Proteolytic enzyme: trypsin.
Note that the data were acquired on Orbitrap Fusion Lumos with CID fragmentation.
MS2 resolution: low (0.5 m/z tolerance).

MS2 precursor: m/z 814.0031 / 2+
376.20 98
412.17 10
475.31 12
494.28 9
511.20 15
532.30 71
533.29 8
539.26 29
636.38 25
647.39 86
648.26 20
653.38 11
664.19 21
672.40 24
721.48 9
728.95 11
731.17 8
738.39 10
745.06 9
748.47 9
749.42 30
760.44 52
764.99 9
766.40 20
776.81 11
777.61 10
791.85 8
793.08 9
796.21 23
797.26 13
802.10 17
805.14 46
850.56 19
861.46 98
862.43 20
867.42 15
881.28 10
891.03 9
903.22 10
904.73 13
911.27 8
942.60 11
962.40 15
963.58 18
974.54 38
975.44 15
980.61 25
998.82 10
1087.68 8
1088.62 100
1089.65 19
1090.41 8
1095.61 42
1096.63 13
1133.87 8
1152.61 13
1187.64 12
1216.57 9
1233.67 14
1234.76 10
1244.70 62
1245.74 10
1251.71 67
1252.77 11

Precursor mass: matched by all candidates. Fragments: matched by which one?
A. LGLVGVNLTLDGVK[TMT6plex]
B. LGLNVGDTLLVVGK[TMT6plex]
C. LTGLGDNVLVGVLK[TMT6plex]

A: LGLVGVNLTLDGVK[TMT6plex]. b and y ions matched: 20 for A, 6 for B and 2 for C.

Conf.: 99%
Fragment matches:
1088.62: y8
861.46: y6
376.20: y1
647.39: y4
532.30: y3
1251.71: b13
1244.70: y10
760.44: y5
805.14: precursor-H2O²⁺
1095.61: b11
974.54: y7
749.42: b8-NH3
539.26: b6
636.38: b7-NH3
980.61: b10
672.40: y11²⁺
648.26: y4 M+1
766.40: b8
862.43: y6 M+1
850.56: b9-NH3
1089.65: y8 M+1
963.58: b10-NH3
867.42: b9
975.44: y7 M+1
1233.67: b13-H2O
1152.61: b12
1096.63: b11 M+1
1187.64: y9
475.31: y2
653.38: b7
1252.77: b13 M+1
728.95: y12²⁺
412.17: a5
1234.76: b13-H2O M+1
1245.74: y10 M+1
748.47: b8-H2O
533.29: y3 M+1